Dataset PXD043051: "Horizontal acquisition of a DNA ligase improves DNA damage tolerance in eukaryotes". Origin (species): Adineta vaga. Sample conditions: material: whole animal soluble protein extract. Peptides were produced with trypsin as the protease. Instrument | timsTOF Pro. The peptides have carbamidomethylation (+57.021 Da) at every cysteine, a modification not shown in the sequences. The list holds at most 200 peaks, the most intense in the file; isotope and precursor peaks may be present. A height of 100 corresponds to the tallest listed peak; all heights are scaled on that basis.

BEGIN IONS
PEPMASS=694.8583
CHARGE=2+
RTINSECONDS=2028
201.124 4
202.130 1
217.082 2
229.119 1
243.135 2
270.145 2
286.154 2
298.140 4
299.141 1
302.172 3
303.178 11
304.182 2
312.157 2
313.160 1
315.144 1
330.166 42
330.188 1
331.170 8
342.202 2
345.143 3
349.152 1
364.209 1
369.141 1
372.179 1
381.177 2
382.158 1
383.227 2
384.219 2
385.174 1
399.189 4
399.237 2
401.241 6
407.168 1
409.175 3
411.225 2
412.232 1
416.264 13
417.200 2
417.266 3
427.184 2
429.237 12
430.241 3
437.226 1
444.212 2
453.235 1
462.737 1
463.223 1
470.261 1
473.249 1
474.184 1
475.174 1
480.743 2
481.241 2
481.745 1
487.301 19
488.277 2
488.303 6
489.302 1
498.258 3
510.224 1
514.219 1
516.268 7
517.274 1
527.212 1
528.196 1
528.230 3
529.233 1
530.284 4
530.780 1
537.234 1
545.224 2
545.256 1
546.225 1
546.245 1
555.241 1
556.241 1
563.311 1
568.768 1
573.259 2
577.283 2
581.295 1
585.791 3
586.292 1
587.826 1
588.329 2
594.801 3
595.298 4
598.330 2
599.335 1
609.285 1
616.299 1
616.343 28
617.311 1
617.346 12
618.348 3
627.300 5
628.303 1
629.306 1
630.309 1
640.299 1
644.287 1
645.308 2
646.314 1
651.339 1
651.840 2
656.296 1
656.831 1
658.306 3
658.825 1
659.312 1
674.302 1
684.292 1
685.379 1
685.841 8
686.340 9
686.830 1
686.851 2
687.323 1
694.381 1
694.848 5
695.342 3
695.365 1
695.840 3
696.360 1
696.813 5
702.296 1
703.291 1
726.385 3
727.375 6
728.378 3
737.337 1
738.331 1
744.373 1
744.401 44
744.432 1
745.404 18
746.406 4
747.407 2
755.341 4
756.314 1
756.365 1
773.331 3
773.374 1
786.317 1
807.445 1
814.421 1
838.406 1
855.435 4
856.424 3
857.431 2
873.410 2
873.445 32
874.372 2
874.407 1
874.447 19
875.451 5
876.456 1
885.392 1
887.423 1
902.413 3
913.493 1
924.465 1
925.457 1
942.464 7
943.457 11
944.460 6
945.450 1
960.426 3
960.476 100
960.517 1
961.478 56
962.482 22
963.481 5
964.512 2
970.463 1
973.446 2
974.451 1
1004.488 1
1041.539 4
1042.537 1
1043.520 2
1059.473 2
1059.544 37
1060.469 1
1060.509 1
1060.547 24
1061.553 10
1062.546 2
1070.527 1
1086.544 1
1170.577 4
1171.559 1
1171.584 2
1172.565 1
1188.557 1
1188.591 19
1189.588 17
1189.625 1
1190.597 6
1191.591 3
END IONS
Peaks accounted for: y2+ (303.18), y3+ (416.26), y4+ (487.30), y5+ (616.34), y6+ (744.40), y7+ (873.45), y7++ (437.23), y8+ (960.48), y8++ (480.74), y9+ (1059.54), y9++ (530.28), y10+ (1188.59), y10++ (594.80), y11++ (651.34), b2+ (201.12), b3+ (330.17), b4+ (429.24), b5+ (516.27), b6+ (645.31), b7+ (773.37), b8+ (902.41), b9+ (973.45), b10+ (1086.54), y2-NH3+ (286.15), y3-NH3+ (399.24), y5-H2O+ (598.33), y6-H2O+ (726.39), y6-NH3+ (727.38), y7-H2O+ (855.44), y7-NH3+ (856.42), y8-H2O+ (942.46), y8-NH3+ (943.46), y9-H2O+ (1041.54), y10-H2O+ (1170.58), y10-NH3+ (1171.56), y10-H2O++ (585.79), b3-H2O+ (312.16), b4-H2O+ (411.23), b5-H2O+ (498.26), b6-H2O+ (627.30), b8-NH3+ (885.39), a3+ (302.17), a4+ (401.24), a6+ (617.31), a9+ (945.45), parent-NH3++ (686.34), SE internal (217.08), EV internal (229.12), LE internal (243.14), LEV internal (342.20), SEQ internal (345.14), VSEQ internal (444.21), SEQE internal (474.18), y2+ isotope (304.18), b3-H2O+ isotope (313.16), b3+ isotope (331.17), b4-H2O+ isotope (412.23), y3+ isotope (417.27), b4+ isotope (430.24), y8++ isotope (481.24), y8++ 2nd isotope (481.75), y4+ isotope (488.30), y4+ 2nd isotope (489.30), b5+ isotope (517.27), y9++ isotope (530.78), y10-H2O++ isotope (586.29), y10++ isotope (595.30), y5-H2O+ isotope (599.34), y5+ isotope (617.35), y5+ 2nd isotope (618.35), b6-H2O+ isotope (628.30), b6-H2O+ 2nd isotope (629.31), b6+ isotope (646.31), y11++ isotope (651.84), y6-NH3+ isotope (728.38), y6+ isotope (745.40), y6+ 2nd isotope (746.41), y6+ 3rd isotope (747.41), y7-NH3+ isotope (857.43), y7+ isotope (874.45), y7+ 2nd isotope (875.45), y7+ 3rd isotope (876.46), y8-NH3+ isotope (944.46), y8+ isotope (961.48), y8+ 2nd isotope (962.48), y8+ 3rd isotope (963.48), b9+ isotope (974.45), y9-H2O+ isotope (1042.54), y9+ isotope (1060.55), y9+ 2nd isotope (1061.55), y10-H2O+ isotope (1171.58), y10-NH3+ isotope (1172.57), y10+ isotope (1189.59), y10+ 2nd isotope (1190.60), y10+ 3rd isotope (1191.59)
Best candidate: SLEVSEQEAIQR
Confidence: 50%
Alternative assignments: SLEVSEQEALQR (50%)
The sequence fits with Ile and with Leu.
Measured neutral mass: 1387.702 Da